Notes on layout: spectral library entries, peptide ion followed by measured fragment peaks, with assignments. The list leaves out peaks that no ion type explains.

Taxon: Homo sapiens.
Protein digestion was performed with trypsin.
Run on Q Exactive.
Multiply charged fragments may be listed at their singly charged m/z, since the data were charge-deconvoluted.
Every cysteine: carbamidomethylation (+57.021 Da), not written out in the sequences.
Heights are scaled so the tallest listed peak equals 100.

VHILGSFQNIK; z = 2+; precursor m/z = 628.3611
(101.0712,3) [immonium Q]
(110.0716,30) [immonium H]
(120.0811,12) [immonium F]
(129.1025,7) [y1-H2O]
(130.0863,4) [y1-NH3]
(143.1179,2) [internal LG-CO]
(147.1127,8) [y1]
(171.1126,2) [internal LG]
(209.1396,14) [a2]
(223.1554,14) [internal HI-CO]
(237.1345,100) [b2]
(243.1086,1) [internal QN]
(251.1504,10) [internal HI]
(260.1960,4) [y2]
(276.1329,3) [internal FQ]
(332.2088,1) [b3-H2O]
(350.2188,48) [b3]
(356.1930,3) [internal QNI]
(357.2129,3) [y3-NH3]
(364.2341,1) [internal HIL]
(374.2394,10) [y3]
(390.1773,1) [internal FQN]
(484.2878,1) [y4-H2O]
(485.2715,2) [y4-NH3]
(502.2976,4) [y4]
(503.2608,1) [internal FQNI]
(578.8249,6) [y10 2+]
(649.3616,4) [y5]
(736.4050,6) [y6]
(793.4191,24) [y7]
(882.4773,2) [b8]
(906.5042,39) [y8]
(1002.5599,3) [y9-NH3]
(1019.5872,31) [y9]
ID confidence: confident, 99%

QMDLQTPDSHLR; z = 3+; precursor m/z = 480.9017
(101.0715,22) [a1]
(104.0534,8) [immonium M]
(110.0717,44) [immonium H]
(158.0923,5) [y1-NH3]
(175.1191,37) [y1]
(213.1368,3) [y3 2+]
(242.0965,4) [b2-H2O]
(243.0794,7) [b2-NH3]
(288.2039,8) [y2]
(353.6845,3) [y6-H2O 2+]
(357.1225,14) [b3-H2O]
(358.1059,7) [b3-NH3]
(375.1318,3) [b3]
(413.2131,5) [y7 2+]
(425.2613,11) [y3]
(470.2046,14) [b4-H2O]
(488.2197,4) [b4]
(512.2944,52) [y4]
(598.2615,11) [b5-H2O]
(627.3216,25) [y5]
(724.3724,100) [y6]
(825.4196,17) [y7]
(936.4579,6) [y8-NH3]
ID confidence: confident, 99%

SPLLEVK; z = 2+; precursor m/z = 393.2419
(101.1080,1) [immonium K]
(102.0553,21) [immonium E]
(129.1023,82) [y1-H2O]
(130.0863,53) [y1-NH3]
(147.1127,100) [y1]
(157.0971,62) [a2]
(183.1490,37) [internal PL-CO]
(185.0919,26) [b2]
(199.1802,25) [internal LL-CO]
(201.1231,16) [internal EV-CO]
(211.1439,21) [internal PL]
(215.1386,20) [internal LE-CO]
(227.1752,22) [internal LL]
(228.1701,8) [y2-H2O]
(229.1184,13) [internal EV]
(243.1337,41) [internal LE]
(246.1810,87) [y2]
(280.1661,7) [b3-H2O]
(298.1774,7) [b3]
(324.2279,9) [internal PLL]
(342.2027,5) [internal LEV]
(375.2256,12) [y3]
(411.2610,3) [b4]
(453.2716,23) [internal PLLE]
(470.2951,12) [y4-H2O]
(488.3076,89) [y4]
(552.3425,2) [internal PLLEV]
(601.3914,62) [y5]
(698.4440,54) [y6]
ID confidence: confident, 99%

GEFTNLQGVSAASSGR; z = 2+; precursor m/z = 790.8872
(101.0713,2) [immonium Q]
(102.0553,2) [immonium E]
(112.0872,1) [immonium R-NH3]
(120.0809,53) [immonium F]
(157.1091,2) [y1-H2O]
(158.0921,3) [y1-NH3]
(159.0760,7) [a2]
(175.1185,11) [y1]
(186.0886,2) [internal QG]
(187.0712,18) [b2]
(198.0868,2) [internal TN-H2O]
(200.1395,6) [internal NL-CO]
(216.0976,11) [internal TN]
(221.1283,7) [internal FT-CO]
(228.1346,5) [internal NL]
(231.1136,8) [internal FT-H2O]
(232.1403,5) [y2]
(242.1489,2) [internal LQ]
(249.1230,11) [internal FT]
(302.1451,2) [y3-NH3]
(319.1724,5) [y3]
(329.1820,6) [internal TNL]
(334.1396,9) [b3]
(345.1550,7) [internal FTN-H2O]
(356.1922,1) [internal NLQ]
(363.1649,7) [internal FTN]
(389.1803,2) [y4-NH3]
(406.2028,14) [y4]
(413.2146,2) [internal NLQG]
(417.1768,6) [b4-H2O]
(435.1906,6) [b4]
(460.2185,2) [y5-NH3]
(476.2499,3) [internal FTNL]
(477.2422,16) [y5]
(532.2013,8) [b5-NH3]
(548.2783,11) [y6]
(635.3102,61) [y7]
(644.3051,2) [b6-H2O]
(645.2830,10) [b6-NH3]
(662.3112,7) [b6]
(716.3636,2) [y8-H2O]
(734.3774,21) [y8]
(901.4513,8) [y10-H2O]
(902.4351,23) [y10-NH3]
(919.4575,100) [y10]
(929.4334,4) [b9-NH3]
(1032.5439,42) [y11]
(1129.5576,5) [y12-NH3]
(1146.5858,28) [y12]
(1247.6301,15) [y13]
(1394.6949,2) [y14]
ID confidence: confident, 99%

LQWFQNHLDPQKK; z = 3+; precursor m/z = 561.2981
(101.0714,18) [immonium Q]
(110.0717,38) [immonium H]
(120.0810,46) [immonium F]
(129.1024,91) [y1-H2O]
(130.0863,18) [y1-NH3]
(147.1127,30) [y1]
(159.0918,25) [immonium W]
(214.1541,3) [a2]
(225.1233,24) [b2-NH3]
(242.1497,37) [b2]
(275.2070,25) [y2]
(354.2133,14) [internal PQK]
(366.1780,7) [internal HLD]
(403.2649,3) [y3]
(480.2186,3) [internal NHLD]
(500.3194,100) [y4]
(590.2665,3) [internal QWFQ]
(615.3432,9) [y5]
(686.3239,3) [b5-NH3]
(704.3535,8) [b11 2+]
(720.8711,7) [y11 2+]
(728.4261,9) [y6]
(865.4799,9) [y7]
(979.5208,8) [y8]
(1089.5756,12) [y9-H2O]
(1090.5571,3) [y9-NH3]
(1254.6593,10) [y10]
(1551.7643,6) [y12-NH3]
ID confidence: confident, 99%